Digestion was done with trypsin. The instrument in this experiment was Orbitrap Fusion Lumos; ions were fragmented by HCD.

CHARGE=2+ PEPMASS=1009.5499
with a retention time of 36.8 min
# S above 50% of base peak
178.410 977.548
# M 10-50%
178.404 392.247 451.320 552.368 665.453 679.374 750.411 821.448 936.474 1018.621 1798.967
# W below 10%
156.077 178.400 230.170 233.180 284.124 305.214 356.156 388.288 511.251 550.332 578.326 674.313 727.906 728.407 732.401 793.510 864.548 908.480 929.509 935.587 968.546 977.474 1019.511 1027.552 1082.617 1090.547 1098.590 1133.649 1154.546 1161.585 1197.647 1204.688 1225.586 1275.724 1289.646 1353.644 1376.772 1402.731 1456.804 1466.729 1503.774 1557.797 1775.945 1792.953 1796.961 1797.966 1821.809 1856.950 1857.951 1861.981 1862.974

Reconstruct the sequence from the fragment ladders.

The precursor, m/z 1009.5499 with charge state 2+, has neutral mass 2017.085 Da.

y series, read from the C-terminus, beginning at water plus a proton (19.018):
y1 451.320: +432.302 = K(+304.21)
y2 552.368: +101.048 = T
y3 665.453: +113.085 = L/I
y4 793.510: +128.057 = Q
y5 864.548: +71.038 = A
y6 935.587: +71.039 = A
y7 1082.617: +147.030 = M(+15.99)
y8 1197.647: +115.030 = D
The whole peptide (MH+) lies 820.45 above the last y ion, matching residues not identified by this step

In the b series, reading runs from the N-terminus and begins at a proton (1.007):
b1 392.247: +391.240 = S with the terminal +304.21
b2 578.326: +186.079 = W
b3 679.374: +101.048 = T
b4 750.411: +71.037 = A
b5 821.448: +71.037 = A
b6 936.474: +115.026 = D
b8 1154.546: +218.072 = possibly A + M(+15.99), or M + S
b9 1225.586: +71.040 = A
b10 1353.644: +128.058 = Q
b11 1466.729: +113.085 = L/I
The gap from the last b ion to the whole peptide (MH+, less water) is 533.35, which corresponds to possibly K(+304.21) + T

Matched to (tmtpro)-SWTAADM(ox)AAQITK(tmtpro), 2017.080 Da calc. Note that the steps do not separate L from I.

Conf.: confident
Matched peaks: 977.55 prec-CH4SO++, 936.47 b6, 552.37 y2, 451.32 y1, 392.25 b1, 679.37 b3, 665.45 y3, 1018.62 y7-CH4SO, 821.45 b5, 750.41 b4, 864.55 y5, 1289.65 b10-CH4SO, 793.51 y4, 305.21 whole tag, 935.59 y6, 1402.73 b11-CH4SO, 578.33 b2, 550.33 a2, 1133.65 y8-CH4SO, 1090.55 b8-CH4SO, 1353.64 b10, 1019.51 b7-CH4SO, 1503.77 b12-CH4SO, 1275.72 y10-CH4SO, 1225.59 b9, 1197.65 y8, 1154.55 b8, 1204.69 y9-CH4SO, 908.48 a6, 1376.77 y11-CH4SO, 1161.59 b9-CH4SO, 1466.73 b11, 732.40 b4-H2O, 1082.62 y7